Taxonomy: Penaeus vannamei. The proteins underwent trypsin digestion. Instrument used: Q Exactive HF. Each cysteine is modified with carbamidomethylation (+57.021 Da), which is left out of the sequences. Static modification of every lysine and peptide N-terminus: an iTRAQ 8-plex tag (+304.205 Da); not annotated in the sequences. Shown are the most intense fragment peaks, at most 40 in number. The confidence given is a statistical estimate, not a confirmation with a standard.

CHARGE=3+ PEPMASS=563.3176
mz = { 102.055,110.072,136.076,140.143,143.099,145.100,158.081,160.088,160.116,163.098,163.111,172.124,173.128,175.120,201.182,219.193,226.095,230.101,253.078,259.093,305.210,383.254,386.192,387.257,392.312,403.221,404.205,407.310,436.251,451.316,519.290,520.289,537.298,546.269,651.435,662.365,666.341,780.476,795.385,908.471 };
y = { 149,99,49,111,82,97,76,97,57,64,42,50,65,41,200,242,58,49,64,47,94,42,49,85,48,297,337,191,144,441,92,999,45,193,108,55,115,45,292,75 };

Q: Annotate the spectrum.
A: 451.316 y1 | 651.435 y3 | 780.476 y4 | 436.251 b1 | 537.298 b2 | 666.341 b3 | 795.385 b4 | 908.471 b5 | 519.290 b2-H2O | 102.055 imm E | 305.210 cleaved tag

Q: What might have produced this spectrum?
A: MTEELESLK (confidence 99%)

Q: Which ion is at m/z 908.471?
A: It is b5 at m/z 908.471: the first 5 residues (MTEEL), charge 1+.